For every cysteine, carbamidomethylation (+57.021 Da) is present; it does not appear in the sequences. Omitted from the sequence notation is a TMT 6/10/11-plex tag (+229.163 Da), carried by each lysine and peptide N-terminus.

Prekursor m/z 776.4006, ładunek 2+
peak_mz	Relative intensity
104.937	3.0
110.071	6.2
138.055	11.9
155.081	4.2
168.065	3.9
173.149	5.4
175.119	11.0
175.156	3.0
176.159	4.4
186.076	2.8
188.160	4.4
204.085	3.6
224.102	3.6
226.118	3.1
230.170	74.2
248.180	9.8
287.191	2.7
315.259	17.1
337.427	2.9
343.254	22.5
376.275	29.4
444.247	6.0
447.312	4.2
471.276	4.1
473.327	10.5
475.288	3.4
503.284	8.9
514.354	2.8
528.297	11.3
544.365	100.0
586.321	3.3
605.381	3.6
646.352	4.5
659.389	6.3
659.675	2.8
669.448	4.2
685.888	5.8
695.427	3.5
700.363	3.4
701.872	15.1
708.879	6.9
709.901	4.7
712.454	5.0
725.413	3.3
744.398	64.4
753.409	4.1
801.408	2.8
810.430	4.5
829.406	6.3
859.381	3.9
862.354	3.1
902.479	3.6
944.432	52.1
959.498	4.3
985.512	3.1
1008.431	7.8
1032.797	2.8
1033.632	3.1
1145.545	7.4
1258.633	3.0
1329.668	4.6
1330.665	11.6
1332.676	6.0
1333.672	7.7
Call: ICM[Oxidation]NEDPAK (0.99)
Molecular formula: C59[13C]8H112N14[15N]2O21S2
Theoretical neutral mass: 1550.7838 Da
Precursor mass error: +1.8 ppm
Intensity explained: 63%
Protein: Scaffold protein ILK (Ilk, O55222)
Location: 427-435
Protein's organism: Mus musculus
Peak assignments: intact tag (230.170), a1 (315.259), b1 (343.254), y1 (376.275), y2 (447.312), a2 (475.288), b2 (503.284), y3 (544.365), b3-CH4SO (586.321), y4 (659.389), b4-CH4SO (700.363), precursor-CH4SO(2+) (744.398), b5-CH4SO (829.406), y6 (902.479), b6-CH4SO (944.432), y7-CH4SO (985.512), b6 (1008.431), y8-CH4SO (1145.545)

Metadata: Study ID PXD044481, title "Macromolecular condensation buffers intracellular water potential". Species of origin: Mus musculus. Experimental condition: material: primary lung fibroblasts; tmt channels: control, hypoosmotic, hyperosmotic, low temperature, high temperature (duplicates) mixed in one run. Cleavage enzyme: trypsin. Fragmentation by HCD; spectra measured on Q Exactive.